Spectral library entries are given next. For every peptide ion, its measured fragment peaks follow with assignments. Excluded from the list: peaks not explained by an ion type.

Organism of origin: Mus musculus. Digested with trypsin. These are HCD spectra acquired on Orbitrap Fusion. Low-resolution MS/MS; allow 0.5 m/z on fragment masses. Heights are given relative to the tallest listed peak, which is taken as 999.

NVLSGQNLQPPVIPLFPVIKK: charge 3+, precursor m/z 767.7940
186.07	999	a2
197.04	102	b2-17
214.11	509	b2
310.22	111	b3-17
327.16	169	b3
471.47	308	y8^2+
584.47	229	y5
585.45	118	y5 isotope
674.39	449	y12^2+
713.31	149	b7
731.40	126	y6
941.61	687	y8
942.62	437	y8 isotope
944.62	268	y17^2+
954.50	108	b9
1054.69	135	y9
1250.87	127	y11
1251.86	119	y11 isotope
1347.85	602	y12
Est. probability: 99%

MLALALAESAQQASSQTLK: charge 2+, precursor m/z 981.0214
129.07	242	y1-18
217.17	216	a2
245.13	279	b2
316.21	595	b3
429.17	201	b4
472.31	235	a5 or y4-17
500.31	513	b5
663.23	341	y6
734.44	267	y7
862.53	248	y8
1061.67	266	y10
1148.62	713	y11
1149.60	448	y11 isotope
1277.58	451	y12
1278.59	431	y12 isotope
1330.72	195	y13-18
1348.65	999	y13
1349.67	344	y13 isotope
1461.74	396	y14
1462.76	288	y14 isotope
1532.71	197	y15
Est. probability: 99%

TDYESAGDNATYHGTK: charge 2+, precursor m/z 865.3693
136.04	625	imm. Y
147.07	101	y1
217.17	291	b2
305.20	380	y3
362.16	90	b3-18
380.08	495	b3
442.23	271	y4
509.10	268	b4
578.11	85	b5-18
596.21	92	b5
605.26	166	y5
611.27	188	y12^2+
649.24	139	b6-18
667.13	206	b6
675.95	176	y13^2+
706.29	215	y6
707.32	113	y6 isotope
748.50	170	y14-18^2+
757.46	702	y14^2+
777.34	136	y7
856.61	853	precursor-18^2+
891.39	258	y8
1006.44	200	y9
1063.42	939	y10
1064.40	535	y10 isotope
1134.48	540	y11
1135.47	312	y11 isotope
1204.53	93	y12-17
1221.55	999	y12
1222.48	550	y12 isotope
1350.58	235	y13
1351.57	155	y13 isotope
Est. probability: 99%

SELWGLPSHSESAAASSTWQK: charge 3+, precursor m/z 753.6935
129.08	103	y1-18
147.12	101	y1
159.04	382	imm. W
189.12	239	a2
217.05	668	b2
258.15	104	y2-17
330.13	208	b3
695.44	161	y13^2+
736.33	217	y6
778.53	151	y15-18^2+
787.54	999	y15^2+
807.35	118	y7
872.62	597	y17^2+
878.45	144	y8
965.70	697	y18^2+
1022.19	132	y19^2+
1036.54	108	y10
1252.62	100	y12
Est. probability: 99%

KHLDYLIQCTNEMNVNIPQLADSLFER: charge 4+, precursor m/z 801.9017
226.16	323	y3^2+
451.25	136	y3
506.50	91	b8^2+
588.49	999	y10^2+
651.33	214	y5
652.34	91	y5 isotope
730.11	277	b12^2+
766.41	275	y6
795.47	169	b13^2+
837.38	449	y7
838.45	209	y7 isotope
852.59	298	b14^2+
883.53	240	b7
950.55	524	y8
951.51	278	y8 isotope
959.13	587	b16^2+
1015.75	579	b17^2+
1175.57	753	y10
1176.60	459	y10 isotope
Est. probability: 99%